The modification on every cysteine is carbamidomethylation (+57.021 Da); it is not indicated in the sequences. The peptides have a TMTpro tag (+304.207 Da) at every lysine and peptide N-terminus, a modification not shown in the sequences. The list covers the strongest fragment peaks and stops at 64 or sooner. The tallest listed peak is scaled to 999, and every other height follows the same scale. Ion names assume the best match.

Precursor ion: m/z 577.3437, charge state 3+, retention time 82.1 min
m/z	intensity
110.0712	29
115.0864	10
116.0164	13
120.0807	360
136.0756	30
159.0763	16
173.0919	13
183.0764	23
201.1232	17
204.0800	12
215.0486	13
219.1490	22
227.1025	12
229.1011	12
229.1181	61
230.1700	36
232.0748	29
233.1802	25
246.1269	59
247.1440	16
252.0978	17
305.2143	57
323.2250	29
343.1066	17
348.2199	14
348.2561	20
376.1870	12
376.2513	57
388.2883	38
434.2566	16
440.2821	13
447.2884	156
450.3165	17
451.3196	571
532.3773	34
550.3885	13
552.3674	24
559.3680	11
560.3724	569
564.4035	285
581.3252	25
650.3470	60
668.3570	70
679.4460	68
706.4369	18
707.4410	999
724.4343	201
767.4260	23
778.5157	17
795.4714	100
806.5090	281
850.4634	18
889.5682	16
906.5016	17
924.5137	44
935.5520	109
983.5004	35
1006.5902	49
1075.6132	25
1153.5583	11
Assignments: y1 451.32; y2 564.40; y3 724.43; y4 795.47; y5 924.51; b1 376.25; b2 447.29; b3 560.37; b4 707.44; b5 806.51; b6 935.55; b7 1006.59; y5-H2O 906.50; a1 348.26; a3 532.38; a4 679.45; a5 778.52; VE-CO internal 201.12; AC-CO internal 204.08; FV-CO internal 219.15; VE internal 229.12; AC internal 232.07; FV internal 247.14; FVE internal 376.19; Imm-F 120.08; cleaved tag 305.21
Assignment: AALFVEACLK - almost certain
Mods: only the fixed ones
Chemical formula: C67[13C]14H134N14[15N]4O20S
Precursor error: -0.1 ppm
Matched intensity: 84%
Order not fixed by the main ion series: none

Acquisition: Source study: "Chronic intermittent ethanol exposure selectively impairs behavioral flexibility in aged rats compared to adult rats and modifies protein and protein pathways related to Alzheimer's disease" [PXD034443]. The sample analysed here came from Rattus norvegicus. Conditions of this sample: material: hippocampus; time: aged (70 weeks old at start); tmt mix: ethanol gavage and water gavage rats; fraction: 14. Peptides were generated by digestion with trypsin. The mass spectrometer used for acquisition was Q Exactive HF.